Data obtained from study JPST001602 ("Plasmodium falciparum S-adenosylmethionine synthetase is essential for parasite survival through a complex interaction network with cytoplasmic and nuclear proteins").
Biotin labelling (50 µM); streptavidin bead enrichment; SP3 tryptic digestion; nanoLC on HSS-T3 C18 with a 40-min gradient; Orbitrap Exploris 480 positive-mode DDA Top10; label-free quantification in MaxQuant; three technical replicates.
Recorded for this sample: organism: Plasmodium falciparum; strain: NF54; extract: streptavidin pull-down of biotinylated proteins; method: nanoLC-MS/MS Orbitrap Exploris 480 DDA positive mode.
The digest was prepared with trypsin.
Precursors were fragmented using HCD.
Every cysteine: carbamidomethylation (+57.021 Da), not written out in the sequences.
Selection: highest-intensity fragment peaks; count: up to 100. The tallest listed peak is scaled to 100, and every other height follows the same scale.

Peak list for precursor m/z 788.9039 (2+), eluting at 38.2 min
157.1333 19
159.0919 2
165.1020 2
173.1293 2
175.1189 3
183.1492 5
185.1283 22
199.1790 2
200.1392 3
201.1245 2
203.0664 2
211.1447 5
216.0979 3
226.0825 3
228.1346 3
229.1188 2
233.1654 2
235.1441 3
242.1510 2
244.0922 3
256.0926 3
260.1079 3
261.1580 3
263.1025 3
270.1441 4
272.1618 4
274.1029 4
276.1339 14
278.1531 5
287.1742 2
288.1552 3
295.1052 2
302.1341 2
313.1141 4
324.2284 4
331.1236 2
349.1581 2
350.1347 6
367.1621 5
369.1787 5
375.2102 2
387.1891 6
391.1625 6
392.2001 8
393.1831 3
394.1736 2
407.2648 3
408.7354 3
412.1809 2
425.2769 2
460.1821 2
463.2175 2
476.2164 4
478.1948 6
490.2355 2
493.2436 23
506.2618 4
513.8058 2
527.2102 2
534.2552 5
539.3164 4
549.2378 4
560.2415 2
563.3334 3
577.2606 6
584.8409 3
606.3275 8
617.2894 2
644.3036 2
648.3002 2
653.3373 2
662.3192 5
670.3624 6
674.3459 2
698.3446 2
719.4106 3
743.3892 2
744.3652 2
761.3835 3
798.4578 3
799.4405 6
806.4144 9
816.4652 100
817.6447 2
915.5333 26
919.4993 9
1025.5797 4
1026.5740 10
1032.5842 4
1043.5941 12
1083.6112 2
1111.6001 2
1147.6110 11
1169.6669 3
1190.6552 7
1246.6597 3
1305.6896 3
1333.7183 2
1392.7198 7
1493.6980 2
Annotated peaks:
175.1189 y1
563.3334 y4
806.4144 y6
919.4993 y7
1032.5842 y8
1147.6110 y9
1333.7183 y11
244.0922 b2
331.1236 b3
226.0825 b2-18
313.1141 b3-18
412.1809 b4-18
527.2102 b5-18
216.0979 a2
Leading candidate: ENSVDLINEFIQR - fairly high, 90%
Formula: C68H109N19O24
Calculated monoisotopic mass: 1575.7893 Da
Error: +2.5 ppm
Explained intensity: 11%
Cleavages seen: 8 of 12
Observed mass: 1575.793 Da
Residues the ladder does not order: E1-N2, N8-E9, F10-Q12